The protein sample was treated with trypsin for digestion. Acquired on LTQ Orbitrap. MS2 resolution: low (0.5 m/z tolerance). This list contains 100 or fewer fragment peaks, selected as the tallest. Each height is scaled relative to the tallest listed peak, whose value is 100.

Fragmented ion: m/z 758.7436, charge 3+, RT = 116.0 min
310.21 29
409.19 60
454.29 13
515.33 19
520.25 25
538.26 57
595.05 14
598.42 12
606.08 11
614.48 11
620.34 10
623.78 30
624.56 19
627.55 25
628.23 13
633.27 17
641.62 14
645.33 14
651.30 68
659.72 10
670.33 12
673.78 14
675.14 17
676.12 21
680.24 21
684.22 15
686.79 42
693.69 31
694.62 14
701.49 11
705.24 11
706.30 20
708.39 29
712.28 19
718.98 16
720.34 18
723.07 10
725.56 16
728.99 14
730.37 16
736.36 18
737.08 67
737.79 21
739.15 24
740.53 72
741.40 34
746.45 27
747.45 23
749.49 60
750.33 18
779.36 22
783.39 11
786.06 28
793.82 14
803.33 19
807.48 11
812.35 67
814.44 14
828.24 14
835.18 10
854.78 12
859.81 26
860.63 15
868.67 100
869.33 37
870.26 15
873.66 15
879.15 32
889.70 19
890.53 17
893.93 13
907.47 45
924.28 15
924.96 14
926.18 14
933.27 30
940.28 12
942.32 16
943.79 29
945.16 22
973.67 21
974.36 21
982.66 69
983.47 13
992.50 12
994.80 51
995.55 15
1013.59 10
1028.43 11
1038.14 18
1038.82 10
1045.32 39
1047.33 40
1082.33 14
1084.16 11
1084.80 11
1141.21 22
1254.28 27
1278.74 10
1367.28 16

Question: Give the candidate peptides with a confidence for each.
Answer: ALTPLQEEMAGLLQQIEVER(+6), probability 0.99

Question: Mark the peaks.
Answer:
- y5, 651.30
- b15^2, 812.35
- y3, 409.19
- y4, 538.26
- y17^2, 994.80
- y7, 907.47
- b19^2, 1047.33
- y18^2, 1045.32
- b16^2, 869.33
- y2, 310.21
- y4-18, 520.25
- y6, 779.36
- b7-17, 736.36

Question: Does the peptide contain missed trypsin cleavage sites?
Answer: No missed sites.

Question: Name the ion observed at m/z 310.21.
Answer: It is y2 at m/z 310.21: the last 2 residues (ER), charge 1+.